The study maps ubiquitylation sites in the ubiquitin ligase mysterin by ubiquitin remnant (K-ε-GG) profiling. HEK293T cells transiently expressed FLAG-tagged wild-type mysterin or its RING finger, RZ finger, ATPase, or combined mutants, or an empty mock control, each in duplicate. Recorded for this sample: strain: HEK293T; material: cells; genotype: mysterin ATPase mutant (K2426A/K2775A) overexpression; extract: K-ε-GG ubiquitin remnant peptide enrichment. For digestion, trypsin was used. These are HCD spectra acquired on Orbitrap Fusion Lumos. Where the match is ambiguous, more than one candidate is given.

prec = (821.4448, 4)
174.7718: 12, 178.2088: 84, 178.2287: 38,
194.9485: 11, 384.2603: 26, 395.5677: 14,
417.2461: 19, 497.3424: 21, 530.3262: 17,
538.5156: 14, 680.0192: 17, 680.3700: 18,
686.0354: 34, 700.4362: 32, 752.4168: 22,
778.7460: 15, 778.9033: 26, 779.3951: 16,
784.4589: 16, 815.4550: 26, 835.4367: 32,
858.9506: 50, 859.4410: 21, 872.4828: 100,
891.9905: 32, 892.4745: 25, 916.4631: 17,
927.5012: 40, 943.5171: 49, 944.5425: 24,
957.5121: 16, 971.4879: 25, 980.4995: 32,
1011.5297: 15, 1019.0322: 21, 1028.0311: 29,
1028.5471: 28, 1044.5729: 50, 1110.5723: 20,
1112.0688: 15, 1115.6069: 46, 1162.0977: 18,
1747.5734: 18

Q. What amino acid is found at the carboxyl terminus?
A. It is arginine (R).

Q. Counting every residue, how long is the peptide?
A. Residues: 32.

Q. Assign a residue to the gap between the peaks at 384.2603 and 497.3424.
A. Gap of 113.0821 observed, consistent with residue mass 113.0841 for leucine or isoleucine (L/I).

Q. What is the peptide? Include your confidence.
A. KAAIISAEGDSK(+114.04)AAELIANSLATAGDGLIELR (almost certain)

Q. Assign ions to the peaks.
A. y8 at 872.4828 | y10 at 1044.5729 | y9 at 943.5171 | y11 at 1115.6069 | b18++ at 927.5012 | y6 at 700.4362 | b16++ at 835.4367 | b17++ at 891.9905 | b20++ at 1028.0311 | y30+++ at 1028.5471 | b15++ at 778.9033 | b4 at 384.2603 | y7 at 815.4550 | b20-H2O++ at 1019.0322 | b5 at 497.3424 | y3 at 417.2461 | b23-NH3++ at 1162.0977 | y4 at 530.3262 | b8 at 784.4589

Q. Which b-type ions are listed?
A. b4, b5, b8, b15, b16, b17, b18 and b20.